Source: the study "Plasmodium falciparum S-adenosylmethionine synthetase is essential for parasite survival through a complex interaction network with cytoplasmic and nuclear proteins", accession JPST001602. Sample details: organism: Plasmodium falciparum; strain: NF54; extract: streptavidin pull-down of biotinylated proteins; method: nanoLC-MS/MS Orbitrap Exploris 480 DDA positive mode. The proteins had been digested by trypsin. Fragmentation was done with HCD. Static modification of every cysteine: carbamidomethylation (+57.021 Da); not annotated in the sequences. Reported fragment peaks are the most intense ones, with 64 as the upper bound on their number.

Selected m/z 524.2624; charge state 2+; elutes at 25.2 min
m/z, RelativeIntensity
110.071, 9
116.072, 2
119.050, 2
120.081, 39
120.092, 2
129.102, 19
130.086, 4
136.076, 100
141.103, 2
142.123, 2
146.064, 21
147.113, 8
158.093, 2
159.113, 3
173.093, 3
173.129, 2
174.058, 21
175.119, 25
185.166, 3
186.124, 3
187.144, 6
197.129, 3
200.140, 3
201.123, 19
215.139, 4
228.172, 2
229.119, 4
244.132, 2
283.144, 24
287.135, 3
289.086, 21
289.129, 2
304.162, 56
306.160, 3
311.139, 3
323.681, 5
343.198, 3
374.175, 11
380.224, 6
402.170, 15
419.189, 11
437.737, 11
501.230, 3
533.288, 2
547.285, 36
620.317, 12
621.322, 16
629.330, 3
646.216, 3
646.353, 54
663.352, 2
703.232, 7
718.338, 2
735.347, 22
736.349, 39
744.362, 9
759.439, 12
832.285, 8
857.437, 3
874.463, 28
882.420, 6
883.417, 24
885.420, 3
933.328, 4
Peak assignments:
175.119	y(1)
304.162	y(2)
419.189	y(3)
547.285	y(4)
646.353	y(5)
323.681	y(5)++
759.439	y(6)
380.224	y(6)++
874.463	y(7)
437.737	y(7)++
174.058	b(1)
289.086	b(2)
402.170	b(3)
629.330	b(5)
744.362	b(6)
158.093	y(1)-NH3
287.135	y(2)-NH3
857.437	y(7)-NH3
146.064	a(1)
374.175	a(3)
201.123	internal DI-CO
228.172	internal VK
229.119	internal DI
244.132	internal KD
343.198	internal VKD
Likeliest peptide: (ac)-MDIVKDER
Assignment confidence: near certain
Modifications: acetylation on the N-terminus | Chemical formula: C43H74N12O16S | Monoisotopic mass: 1046.5066 Da | Intensity explained: 49% | Bonds covered: 7 of 7 | Residues the ladder does not order: none